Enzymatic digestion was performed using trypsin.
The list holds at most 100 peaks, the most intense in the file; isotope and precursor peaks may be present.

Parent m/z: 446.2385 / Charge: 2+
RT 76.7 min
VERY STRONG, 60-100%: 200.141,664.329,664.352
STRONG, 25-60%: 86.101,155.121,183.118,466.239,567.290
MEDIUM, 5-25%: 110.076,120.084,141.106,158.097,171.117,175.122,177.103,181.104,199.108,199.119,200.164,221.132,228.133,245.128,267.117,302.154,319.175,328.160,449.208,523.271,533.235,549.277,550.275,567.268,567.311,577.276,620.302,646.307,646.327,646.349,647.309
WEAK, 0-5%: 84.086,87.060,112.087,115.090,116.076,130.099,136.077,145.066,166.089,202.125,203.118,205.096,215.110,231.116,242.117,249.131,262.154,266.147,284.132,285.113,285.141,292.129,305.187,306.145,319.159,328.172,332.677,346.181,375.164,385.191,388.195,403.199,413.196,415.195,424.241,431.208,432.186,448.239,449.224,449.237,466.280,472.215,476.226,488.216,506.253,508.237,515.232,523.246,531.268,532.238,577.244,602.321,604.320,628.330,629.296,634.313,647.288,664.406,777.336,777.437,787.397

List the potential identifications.
NIPTFGSR
How sure: 0.99

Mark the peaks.
112.087 = imm(R-NH3); 120.084 = imm(F); 158.097 = y1-NH3; 175.122 = y1; 200.141 = a2; 228.133 = b2; 245.128 = y2-NH3; 262.154 = y2; 292.129 = internal FGS; 302.154 = y3-NH3; 306.145 = internal TFG; 319.175 = y3; 332.677 = y6 2+; 346.181 = internal PTF; 403.199 = internal PTFG; 448.239 = y4-H2O; 449.208 = y4-NH3; 466.239 = y4; 549.277 = y5-H2O; 567.290 = y5; 646.327 = y6-H2O; 664.352 = y6; 777.437 = y7

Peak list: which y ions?
y1, y2, y3, y4, y5, y6 and y7.

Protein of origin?
Elongation factor Ts (tsf, P55975, Helicobacter pylori), residues 237 to 244.